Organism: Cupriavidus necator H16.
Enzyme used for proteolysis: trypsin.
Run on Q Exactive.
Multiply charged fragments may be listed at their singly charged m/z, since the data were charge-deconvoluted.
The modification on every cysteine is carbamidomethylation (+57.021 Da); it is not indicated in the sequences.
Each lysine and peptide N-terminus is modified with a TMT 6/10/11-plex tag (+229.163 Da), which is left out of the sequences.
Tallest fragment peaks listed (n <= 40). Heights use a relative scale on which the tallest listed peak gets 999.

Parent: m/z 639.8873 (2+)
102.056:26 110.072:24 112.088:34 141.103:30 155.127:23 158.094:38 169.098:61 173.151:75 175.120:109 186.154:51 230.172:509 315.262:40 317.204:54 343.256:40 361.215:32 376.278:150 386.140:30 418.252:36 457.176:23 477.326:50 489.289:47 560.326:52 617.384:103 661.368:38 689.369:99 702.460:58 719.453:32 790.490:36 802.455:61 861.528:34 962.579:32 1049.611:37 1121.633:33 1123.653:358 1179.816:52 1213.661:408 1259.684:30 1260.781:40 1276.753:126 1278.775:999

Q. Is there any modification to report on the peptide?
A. No, none.

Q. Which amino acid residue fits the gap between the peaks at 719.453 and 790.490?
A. Gap of 71.037 observed, consistent with residue mass 71.037 for alanine (A).

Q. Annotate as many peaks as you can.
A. 102.056 is imm. E, 230.172 is whole tag, 317.204 is b1, 376.278 is y1, 418.252 is b2, 477.326 is y2, 489.289 is b3, 560.326 is b4, 689.369 is b5, 719.453 is y4, 790.490 is y5, 802.455 is b6, 861.528 is y6, 962.579 is y7, 1278.775 is precursor

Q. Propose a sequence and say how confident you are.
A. STAAELTK (0.99)

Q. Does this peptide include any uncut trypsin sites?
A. Count: 0.

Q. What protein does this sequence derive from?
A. Probable extra-cytoplasmic solute receptor (H16_B0512, Q0K3W5), residues 56 to 63.

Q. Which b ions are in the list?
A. b1, b2, b3, b4, b5 and b6.

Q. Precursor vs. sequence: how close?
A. Theory gives m/z 639.8871; the error is then +0.3 ppm.